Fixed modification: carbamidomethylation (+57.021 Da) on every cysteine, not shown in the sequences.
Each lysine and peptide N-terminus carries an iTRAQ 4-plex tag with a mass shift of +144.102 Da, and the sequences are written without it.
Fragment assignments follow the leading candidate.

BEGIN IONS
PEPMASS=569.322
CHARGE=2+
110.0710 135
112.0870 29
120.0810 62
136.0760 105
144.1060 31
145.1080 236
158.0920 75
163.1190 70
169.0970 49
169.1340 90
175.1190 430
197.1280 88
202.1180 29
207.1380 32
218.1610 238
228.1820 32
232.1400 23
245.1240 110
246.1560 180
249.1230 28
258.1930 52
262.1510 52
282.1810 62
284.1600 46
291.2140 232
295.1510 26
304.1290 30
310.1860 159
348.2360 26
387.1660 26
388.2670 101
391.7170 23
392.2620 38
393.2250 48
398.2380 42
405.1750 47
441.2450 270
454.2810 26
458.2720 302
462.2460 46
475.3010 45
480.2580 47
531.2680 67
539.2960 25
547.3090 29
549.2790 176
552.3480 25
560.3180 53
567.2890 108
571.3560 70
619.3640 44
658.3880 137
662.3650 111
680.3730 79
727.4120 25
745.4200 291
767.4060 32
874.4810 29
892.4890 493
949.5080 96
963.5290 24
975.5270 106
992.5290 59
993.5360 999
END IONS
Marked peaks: 175.1190 y1 +R, 262.1510 y2 +S, 458.2720 y4 +PV, 571.3560 y5 +I, 658.3880 y6 +S, 745.4200 y7 +S, 892.4890 y8 +F, 246.1560 b1 +T, 393.2250 b2 +F, 480.2580 b3 +S, 567.2890 b4 +S, 680.3730 b5 +I, 963.5290 b8 +PVS, 158.0920 y1-NH3, 245.1240 y2-NH3, 441.2450 y4-NH3, 727.4120 y7-H2O, 874.4810 y8-H2O, 462.2460 b3-H2O, 549.2790 b4-H2O, 662.3650 b5-H2O, 218.1610 a1, 539.2960 a4, 560.3180 prec-H2O 2+, 169.1340 int PV-CO, 197.1280 int PV, 284.1600 int PVS, 112.0870 imm(R-NH3), 120.0810 imm(F), 145.1080 tag ion
Call: TFSSIPVSR
Conf.: 0.99
Modifications: only the fixed ones | Intensity explained: 58% | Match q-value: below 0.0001 | Precursor neutral mass: 1136.629 Da | Residues whose order the peaks leave open: P6-V7

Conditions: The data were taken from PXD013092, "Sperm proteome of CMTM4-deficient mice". The sample was obtained from Mus musculus. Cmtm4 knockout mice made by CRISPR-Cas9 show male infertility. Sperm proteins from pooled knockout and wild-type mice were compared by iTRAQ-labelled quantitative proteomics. Sample details: material: sperm; itraq mix: Cmtm4 knockout and wild type. Protease used: trypsin. Mass spectrometer: Q Exactive.